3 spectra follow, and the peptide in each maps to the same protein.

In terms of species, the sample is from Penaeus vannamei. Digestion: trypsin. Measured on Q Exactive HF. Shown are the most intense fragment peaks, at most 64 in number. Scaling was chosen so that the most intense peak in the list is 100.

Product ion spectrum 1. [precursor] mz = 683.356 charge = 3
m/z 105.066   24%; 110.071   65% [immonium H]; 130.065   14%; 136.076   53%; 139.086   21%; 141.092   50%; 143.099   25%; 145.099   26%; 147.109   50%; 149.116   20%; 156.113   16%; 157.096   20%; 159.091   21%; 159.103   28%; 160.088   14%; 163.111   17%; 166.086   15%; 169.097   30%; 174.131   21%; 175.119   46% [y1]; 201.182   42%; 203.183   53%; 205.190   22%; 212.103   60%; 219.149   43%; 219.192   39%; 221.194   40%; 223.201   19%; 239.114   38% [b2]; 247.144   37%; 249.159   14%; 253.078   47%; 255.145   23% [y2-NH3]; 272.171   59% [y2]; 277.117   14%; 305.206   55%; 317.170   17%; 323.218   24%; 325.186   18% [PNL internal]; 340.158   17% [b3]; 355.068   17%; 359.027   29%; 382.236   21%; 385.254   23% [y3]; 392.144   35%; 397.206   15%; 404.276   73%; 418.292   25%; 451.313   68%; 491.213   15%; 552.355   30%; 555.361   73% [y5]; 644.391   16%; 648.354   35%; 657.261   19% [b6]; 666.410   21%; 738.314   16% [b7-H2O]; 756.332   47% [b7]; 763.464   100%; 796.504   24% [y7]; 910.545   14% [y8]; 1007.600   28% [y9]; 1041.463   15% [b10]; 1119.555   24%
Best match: THTMEGVIGDPNLQGIIPR 0.99

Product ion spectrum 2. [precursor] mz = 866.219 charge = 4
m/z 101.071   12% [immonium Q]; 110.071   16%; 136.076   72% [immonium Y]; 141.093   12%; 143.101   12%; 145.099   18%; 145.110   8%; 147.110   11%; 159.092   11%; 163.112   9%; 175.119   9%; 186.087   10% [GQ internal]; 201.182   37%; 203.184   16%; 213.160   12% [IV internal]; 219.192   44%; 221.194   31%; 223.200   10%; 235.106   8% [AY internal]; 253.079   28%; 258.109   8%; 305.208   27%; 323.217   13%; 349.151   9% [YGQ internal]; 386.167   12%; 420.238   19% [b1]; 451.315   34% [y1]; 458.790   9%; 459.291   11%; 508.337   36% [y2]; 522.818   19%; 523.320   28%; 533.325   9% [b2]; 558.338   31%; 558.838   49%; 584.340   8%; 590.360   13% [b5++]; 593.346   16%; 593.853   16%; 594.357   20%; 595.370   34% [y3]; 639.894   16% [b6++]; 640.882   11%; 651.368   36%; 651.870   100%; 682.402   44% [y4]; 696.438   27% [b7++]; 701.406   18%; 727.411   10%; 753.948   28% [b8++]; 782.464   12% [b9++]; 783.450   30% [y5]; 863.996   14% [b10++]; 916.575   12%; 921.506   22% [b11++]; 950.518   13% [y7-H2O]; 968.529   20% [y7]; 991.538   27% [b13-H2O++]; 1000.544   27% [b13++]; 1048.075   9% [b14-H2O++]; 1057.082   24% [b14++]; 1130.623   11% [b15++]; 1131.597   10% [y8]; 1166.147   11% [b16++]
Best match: (+304.21)-DIVK(+304.21)DVLN(+0.98)GYN(+0.98)GTIFAYGQTSSGK(+304.21) 0.98

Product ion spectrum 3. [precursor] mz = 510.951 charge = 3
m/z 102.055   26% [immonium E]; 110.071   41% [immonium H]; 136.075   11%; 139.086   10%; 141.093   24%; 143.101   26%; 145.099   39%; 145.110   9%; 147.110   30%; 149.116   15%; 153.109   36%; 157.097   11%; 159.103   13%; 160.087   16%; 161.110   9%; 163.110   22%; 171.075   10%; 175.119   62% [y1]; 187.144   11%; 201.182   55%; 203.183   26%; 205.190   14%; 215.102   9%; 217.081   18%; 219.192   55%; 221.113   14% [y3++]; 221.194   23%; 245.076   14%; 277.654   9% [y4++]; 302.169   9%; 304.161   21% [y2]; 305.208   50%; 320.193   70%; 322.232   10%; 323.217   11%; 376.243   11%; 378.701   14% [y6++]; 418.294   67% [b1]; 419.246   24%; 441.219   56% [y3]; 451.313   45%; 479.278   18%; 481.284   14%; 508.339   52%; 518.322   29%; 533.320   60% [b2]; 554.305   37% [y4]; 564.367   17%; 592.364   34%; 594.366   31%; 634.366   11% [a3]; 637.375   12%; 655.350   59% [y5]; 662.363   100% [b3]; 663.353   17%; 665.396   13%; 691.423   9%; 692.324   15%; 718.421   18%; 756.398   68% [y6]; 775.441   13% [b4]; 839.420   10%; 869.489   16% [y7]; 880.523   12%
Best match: (+304.21)-LN(+0.98)ELTTIHER 0.99

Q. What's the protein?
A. Kinesin-like protein (C7M84_001927, A0A423TSE4).

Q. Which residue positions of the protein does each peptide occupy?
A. DIVKDVLNGYNGTIFAYGQTSSGK (76-99), THTMEGVIGDPNLQGIIPR (100-118), LNELTTIHER (757-766).

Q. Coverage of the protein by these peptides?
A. Of 958 residues, they cover 53 (6%).